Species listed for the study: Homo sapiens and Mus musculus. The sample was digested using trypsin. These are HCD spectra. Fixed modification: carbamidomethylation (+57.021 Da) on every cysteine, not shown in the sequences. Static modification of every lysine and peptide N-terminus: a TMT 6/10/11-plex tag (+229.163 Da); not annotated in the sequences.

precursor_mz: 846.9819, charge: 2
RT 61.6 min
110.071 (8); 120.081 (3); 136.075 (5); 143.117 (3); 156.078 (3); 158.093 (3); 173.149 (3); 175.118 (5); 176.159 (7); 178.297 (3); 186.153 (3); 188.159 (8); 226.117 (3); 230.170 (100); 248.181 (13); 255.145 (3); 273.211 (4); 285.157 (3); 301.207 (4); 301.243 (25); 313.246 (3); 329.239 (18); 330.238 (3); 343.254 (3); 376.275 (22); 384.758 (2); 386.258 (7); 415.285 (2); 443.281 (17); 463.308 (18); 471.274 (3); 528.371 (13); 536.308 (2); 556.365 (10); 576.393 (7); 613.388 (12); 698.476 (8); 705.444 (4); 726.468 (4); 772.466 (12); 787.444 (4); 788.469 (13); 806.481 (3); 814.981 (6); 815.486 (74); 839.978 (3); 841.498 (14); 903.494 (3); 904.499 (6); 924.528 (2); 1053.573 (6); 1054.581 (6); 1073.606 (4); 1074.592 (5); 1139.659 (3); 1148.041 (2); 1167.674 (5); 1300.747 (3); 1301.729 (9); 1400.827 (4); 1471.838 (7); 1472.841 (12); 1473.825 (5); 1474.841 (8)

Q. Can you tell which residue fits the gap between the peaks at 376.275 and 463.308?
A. Observed 87.033, residue mass 87.032, matched to serine (S).

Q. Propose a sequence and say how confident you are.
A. VGGIGIDM(ox)EISK
ID confidence: 0.99
Alternatives: none found

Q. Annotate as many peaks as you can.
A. {"376.275": "y1+", "463.308": "y2+", "576.393": "y3+", "329.239": "b1+", "386.258": "b2+", "443.281": "b3+", "556.365": "b4+", "613.388": "b5+", "726.468": "b6+", "841.498": "b7+", "788.469": "y5-CH4SO+", "903.494": "y6-CH4SO+", "1073.606": "y8-CH4SO+", "1053.573": "b9-CH4SO+", "301.243": "a1+", "415.285": "a3+", "528.371": "a4+", "698.476": "a6+", "814.981": "parent-CH4SO++", "285.157": "internal GGIG", "230.170": "whole tag", "1054.581": "b9-CH4SO+ isotope"}

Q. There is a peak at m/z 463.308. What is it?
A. At m/z 463.308 the ion is y2+, which denotes the last 2 residues (SK), charge 1+.

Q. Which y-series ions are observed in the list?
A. y1, y2 and y3.